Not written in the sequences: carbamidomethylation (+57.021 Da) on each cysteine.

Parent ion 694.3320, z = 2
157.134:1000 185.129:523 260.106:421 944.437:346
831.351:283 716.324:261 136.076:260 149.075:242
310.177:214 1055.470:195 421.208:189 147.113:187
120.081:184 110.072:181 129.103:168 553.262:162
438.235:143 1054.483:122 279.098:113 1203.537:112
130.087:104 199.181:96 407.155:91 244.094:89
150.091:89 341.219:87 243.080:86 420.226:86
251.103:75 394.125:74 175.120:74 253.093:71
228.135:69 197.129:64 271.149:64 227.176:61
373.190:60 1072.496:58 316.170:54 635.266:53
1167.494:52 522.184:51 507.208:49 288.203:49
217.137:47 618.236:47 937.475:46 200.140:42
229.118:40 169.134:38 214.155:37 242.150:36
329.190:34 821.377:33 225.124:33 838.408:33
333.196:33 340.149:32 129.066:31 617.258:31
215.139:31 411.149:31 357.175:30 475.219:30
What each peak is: y1 +K = 147.113 | y2 +Y = 310.177 | y3 +Q = 438.235 | y4 +D = 553.262 | y5 +Y = 716.324 | y6 +D = 831.351 | y7 +L = 944.437 | y8 +Q = 1072.496 | y9 +M = 1203.537 | b2 +AI = 185.129 | b3 +M = 316.170 | y1-H2O = 129.103 | y1-NH3 = 130.087 | y3-H2O = 420.226 | y3-NH3 = 421.208 | y8-H2O = 1054.483 | y8-NH3 = 1055.470 | a2 = 157.134 | internal-QL-CO = 214.155 | internal-LD = 229.118 | internal-QL = 242.150 | internal-DQ = 244.094 | internal-DY-CO = 251.103 | internal-MQ = 260.106 | internal-DY = 279.098 | internal-QLD = 357.175 | internal-IMQ = 373.190 | internal-DYD = 394.125 | internal-YDQ = 407.155 | internal-LDYD = 507.208 | internal-DYDQ = 522.184 | imm. Y = 136.076
Rank 1: AIMQLDYDQYK - 0.99
Theoretical neutral mass: 1386.6490 Da
Explained intensity: 73%
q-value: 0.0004
Order taken from the database: A1-I2

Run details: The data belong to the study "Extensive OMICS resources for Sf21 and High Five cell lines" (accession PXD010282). Species in the dataset: Spodoptera frugiperda and Trichoplusia ni. The peptides come from proteins digested with trypsin. Fragment m/z values are singly charged equivalents where a charge could be assigned, and as recorded otherwise.